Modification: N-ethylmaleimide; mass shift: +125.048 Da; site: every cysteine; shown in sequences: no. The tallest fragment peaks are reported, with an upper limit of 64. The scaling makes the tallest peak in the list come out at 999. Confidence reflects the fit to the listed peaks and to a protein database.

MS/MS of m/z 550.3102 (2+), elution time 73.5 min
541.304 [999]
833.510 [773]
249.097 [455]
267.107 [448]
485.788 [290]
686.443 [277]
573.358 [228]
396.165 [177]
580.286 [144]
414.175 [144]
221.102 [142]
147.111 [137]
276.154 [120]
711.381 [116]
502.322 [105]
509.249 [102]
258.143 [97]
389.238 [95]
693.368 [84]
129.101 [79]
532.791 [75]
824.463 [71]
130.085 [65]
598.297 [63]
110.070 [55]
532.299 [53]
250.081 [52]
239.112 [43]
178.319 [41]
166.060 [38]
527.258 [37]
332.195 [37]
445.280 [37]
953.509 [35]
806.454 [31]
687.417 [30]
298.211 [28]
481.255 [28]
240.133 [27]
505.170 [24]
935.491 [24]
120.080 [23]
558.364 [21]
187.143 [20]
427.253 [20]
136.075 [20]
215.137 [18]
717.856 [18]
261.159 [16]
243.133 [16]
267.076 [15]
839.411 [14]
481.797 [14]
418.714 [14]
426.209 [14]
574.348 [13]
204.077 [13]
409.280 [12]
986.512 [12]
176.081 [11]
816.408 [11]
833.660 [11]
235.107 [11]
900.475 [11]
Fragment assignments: 147.111 y1; 276.154 y2; 389.238 y3; 502.322 y4; 573.358 y5; 686.443 y6; 833.510 y7; 485.788 y8++; 267.107 b2; 414.175 b3; 527.258 b4; 598.297 b5; 711.381 b6; 824.463 b7; 953.509 b8; 129.101 y1-H2O; 130.085 y1-NH3; 258.143 y2-H2O; 249.097 b2-H2O; 396.165 b3-H2O; 509.249 b4-H2O; 580.286 b5-H2O; 693.368 b6-H2O; 806.454 b7-H2O; 935.491 b8-H2O; 239.112 a2; 541.304 precursor-H2O++; 215.137 int(LE-CO); 243.133 int(LE); 261.159 int(FL); 298.211 int(LAL); 332.195 int(FLA); 427.253 int(ALLE); 445.280 int(FLAL); 110.070 imm(H); 120.080 imm(F)
Best match: EHFLALLEK (99%)
Formula: C52H82N12O14
Precursor error: -1.4 ppm
Matched intensity: 88%
Bonds covered: 8 of 8
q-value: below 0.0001
Measured neutral mass: 1098.606 Da
Specificity: one end was not made by the enzyme
Order not fixed by the main ion series: none

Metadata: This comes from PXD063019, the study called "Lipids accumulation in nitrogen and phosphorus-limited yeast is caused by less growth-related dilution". Species in the dataset: Yarrowia lipolytica and Rhodotorula toruloides. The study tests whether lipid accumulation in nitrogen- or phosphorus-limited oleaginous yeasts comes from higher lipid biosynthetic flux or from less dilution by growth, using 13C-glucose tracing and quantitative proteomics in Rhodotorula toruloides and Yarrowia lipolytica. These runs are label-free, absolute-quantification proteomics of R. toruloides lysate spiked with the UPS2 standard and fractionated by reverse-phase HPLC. The sample: strain: IFO0880; material: cells; method: label-free data-dependent acquisition, Orbitrap Fusion Lumos. The sample was digested using trypsin. How were the ions fragmented? By HCD.